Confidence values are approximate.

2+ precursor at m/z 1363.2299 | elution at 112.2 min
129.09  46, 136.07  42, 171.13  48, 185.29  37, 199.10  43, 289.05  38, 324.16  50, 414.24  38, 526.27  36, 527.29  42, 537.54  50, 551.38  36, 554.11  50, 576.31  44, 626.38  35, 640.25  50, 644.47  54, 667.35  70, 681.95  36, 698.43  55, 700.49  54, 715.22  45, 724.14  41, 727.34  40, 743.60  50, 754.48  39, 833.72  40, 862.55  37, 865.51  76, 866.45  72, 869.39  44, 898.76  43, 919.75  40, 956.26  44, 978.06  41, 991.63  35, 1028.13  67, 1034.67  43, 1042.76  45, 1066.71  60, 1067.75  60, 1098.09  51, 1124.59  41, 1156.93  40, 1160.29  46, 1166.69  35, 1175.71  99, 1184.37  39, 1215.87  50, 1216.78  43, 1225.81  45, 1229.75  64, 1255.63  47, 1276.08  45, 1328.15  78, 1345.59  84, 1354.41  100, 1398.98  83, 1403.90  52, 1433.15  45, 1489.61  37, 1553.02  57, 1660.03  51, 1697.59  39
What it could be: {"AVMDHISDSFLETNVPLLVLIEAAK": "firm, 99%"}
Error: +1.6 ppm; Bond coverage: 8 of 24; Organism: Mus musculus; Order not shown by the fragments: A1-V2, M3-I6, S9-E12, T13-V15, P16-L18, L20-K25
Interpreted peaks:
129.09,y1-18
171.13,b2
644.47,y6
667.35,b6
743.60,y7
754.48,b7
869.39,b8
1066.71,y10
1345.59,b12
1354.41,parent-18(2+)

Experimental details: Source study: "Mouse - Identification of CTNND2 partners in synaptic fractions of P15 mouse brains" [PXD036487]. The biological source of the sample is Mus musculus. The digest was prepared with trypsin. Recorded with HCD fragmentation (instrument: Orbitrap Fusion). Fragment masses are of low resolution, good to about 0.5 m/z.